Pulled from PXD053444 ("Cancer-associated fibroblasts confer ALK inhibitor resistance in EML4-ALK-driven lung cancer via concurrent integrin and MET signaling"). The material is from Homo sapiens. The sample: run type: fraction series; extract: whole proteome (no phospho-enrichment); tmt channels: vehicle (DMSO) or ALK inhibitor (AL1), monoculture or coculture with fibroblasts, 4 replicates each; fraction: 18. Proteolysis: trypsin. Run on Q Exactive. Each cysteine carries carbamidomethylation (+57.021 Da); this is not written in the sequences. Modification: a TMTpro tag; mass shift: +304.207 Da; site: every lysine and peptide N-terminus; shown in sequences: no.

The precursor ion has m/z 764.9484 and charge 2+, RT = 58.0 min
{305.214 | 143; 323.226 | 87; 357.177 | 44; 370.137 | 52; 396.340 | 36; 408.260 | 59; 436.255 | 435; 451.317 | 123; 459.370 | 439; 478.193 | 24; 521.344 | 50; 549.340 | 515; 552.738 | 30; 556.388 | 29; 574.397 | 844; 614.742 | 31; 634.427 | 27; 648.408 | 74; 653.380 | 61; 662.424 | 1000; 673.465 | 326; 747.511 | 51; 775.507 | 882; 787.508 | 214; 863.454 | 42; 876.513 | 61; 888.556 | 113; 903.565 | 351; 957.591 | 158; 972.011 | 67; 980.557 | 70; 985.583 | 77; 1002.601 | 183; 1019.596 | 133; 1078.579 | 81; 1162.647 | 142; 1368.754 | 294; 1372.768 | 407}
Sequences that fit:
#1 MLVLDSDK (prob. 0.90)
Modifications: only the fixed ones | Elemental formula: C55[13C]14H119N11[15N]4O20S | Explained intensity: 22% | Bond coverage: 5 of 7 | Precursor neutral mass: 1527.882 Da
Peak labels: 305.214 is cleaved tag | 408.260 is a_1 | 436.255 is b_1 | 451.317 is y_1 | 521.344 is a_2 | 549.340 is b_2 | 648.408 is b_3 | 653.380 is y_3 | 876.513 is b_5 | 980.557 is y_6 | 1078.579 is b_7